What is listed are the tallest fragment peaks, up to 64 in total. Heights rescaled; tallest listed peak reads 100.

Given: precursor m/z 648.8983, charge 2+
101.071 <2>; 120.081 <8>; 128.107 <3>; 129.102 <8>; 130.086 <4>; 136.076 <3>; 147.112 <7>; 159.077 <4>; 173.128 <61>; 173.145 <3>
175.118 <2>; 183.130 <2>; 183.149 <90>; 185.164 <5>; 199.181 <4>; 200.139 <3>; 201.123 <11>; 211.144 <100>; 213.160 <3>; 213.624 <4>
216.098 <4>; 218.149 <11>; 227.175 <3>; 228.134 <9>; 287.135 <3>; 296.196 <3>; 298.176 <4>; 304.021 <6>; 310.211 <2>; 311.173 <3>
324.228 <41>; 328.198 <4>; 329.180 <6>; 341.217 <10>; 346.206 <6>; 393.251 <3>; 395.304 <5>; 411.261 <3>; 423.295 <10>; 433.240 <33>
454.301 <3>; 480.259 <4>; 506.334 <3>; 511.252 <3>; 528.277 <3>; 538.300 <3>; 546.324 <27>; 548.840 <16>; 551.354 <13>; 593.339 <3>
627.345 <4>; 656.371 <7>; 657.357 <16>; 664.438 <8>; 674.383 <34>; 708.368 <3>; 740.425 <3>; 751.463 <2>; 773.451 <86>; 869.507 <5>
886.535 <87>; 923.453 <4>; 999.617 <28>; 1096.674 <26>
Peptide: SIPLIVQISQAK
Estimated probability: 0.99
Error: +0.6 ppm
Order not fixed by the main ion series: S1-I2
Peak labels:
101.071,immonium Q
129.102,y1-H2O+
130.086,y1-NH3+
147.112,y1+
173.128,a2+
183.149,int IP-CO
185.164,int IV-CO
199.181,int LI-CO
200.139,y2-H2O+
201.123,b2+
211.144,int IP
213.160,int IV
216.098,int SQ
218.149,y2+
227.175,int LI
228.134,int VQ
287.135,int SQA
298.176,b3+
324.228,int IPL
328.198,y3-H2O+
329.180,y3-NH3+
341.217,int IVQ
346.206,y3+
393.251,b4-H2O+
411.261,b4+
423.295,int PLIV
433.240,y4+
454.301,int LIVQ
506.334,b5-H2O+
546.324,y5+
548.840,y10++
551.354,int PLIVQ
656.371,y6-H2O+
657.357,y6-NH3+
664.438,int PLIVQI
674.383,y6+
773.451,y7+
869.507,y8-NH3+
886.535,y8+
999.617,y9+
1096.674,y10+
Apparently also in the isolation window: LFNAHNTILSQDIFASR, 3+, precursor 649.67. Ions: y1+ 175.118, y4+ 480.259, y5+ 593.339, y6+ 708.368, y8+ 923.453

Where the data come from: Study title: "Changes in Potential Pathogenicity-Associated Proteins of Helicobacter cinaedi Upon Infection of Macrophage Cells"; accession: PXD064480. Taxonomy: Helicobacter cinaedi CCUG 18818 = ATCC BAA-847. Experimental condition: strain: ATCC BAA-847. Protease used: trypsin. Instrument used: Q Exactive HF.